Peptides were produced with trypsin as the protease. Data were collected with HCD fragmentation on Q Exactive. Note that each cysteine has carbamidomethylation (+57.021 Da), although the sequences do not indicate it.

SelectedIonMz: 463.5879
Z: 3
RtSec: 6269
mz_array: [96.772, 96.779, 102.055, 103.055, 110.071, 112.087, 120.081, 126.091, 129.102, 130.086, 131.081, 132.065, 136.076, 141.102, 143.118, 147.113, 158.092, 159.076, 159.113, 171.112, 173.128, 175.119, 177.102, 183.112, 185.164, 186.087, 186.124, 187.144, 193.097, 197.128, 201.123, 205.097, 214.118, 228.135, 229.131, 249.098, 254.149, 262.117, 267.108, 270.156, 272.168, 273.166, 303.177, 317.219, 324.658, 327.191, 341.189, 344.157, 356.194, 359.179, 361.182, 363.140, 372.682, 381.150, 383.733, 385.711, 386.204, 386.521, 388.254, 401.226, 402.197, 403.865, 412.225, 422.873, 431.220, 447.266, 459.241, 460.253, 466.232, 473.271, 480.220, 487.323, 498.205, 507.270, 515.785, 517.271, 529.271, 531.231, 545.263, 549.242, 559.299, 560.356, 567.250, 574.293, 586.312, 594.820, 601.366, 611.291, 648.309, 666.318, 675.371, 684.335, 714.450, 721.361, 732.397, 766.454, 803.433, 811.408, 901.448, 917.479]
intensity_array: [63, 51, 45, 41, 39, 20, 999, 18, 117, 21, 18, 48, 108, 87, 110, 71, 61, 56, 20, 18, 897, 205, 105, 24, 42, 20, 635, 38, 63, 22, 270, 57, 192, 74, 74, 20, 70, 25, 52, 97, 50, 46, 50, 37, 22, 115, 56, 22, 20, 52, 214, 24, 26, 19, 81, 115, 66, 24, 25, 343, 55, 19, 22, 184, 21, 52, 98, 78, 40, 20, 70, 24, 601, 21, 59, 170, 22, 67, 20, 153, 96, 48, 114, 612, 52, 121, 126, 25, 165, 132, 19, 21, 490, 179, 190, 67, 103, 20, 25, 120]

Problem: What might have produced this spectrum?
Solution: {"SLASLNAGDLSGKR": "99%"}

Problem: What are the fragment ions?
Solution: 175.119 [y1], 447.266 [y4], 560.356 [y5], 675.371 [y6], 732.397 [y7], 803.433 [y8], 917.479 [y9], 459.241 [y9 2+], 515.785 [y10 2+], 559.299 [y11 2+], 594.820 [y12 2+], 201.123 [b2], 586.312 [b6], 158.092 [y1-NH3], 272.168 [y5-NH3 2+], 507.270 [y10-NH3 2+], 183.112 [b2-H2O], 254.149 [b3-H2O], 173.128 [a2], 356.194 [internal-LNAG], 386.204 [internal-ASLN], 112.087 [imm(R-NH3)]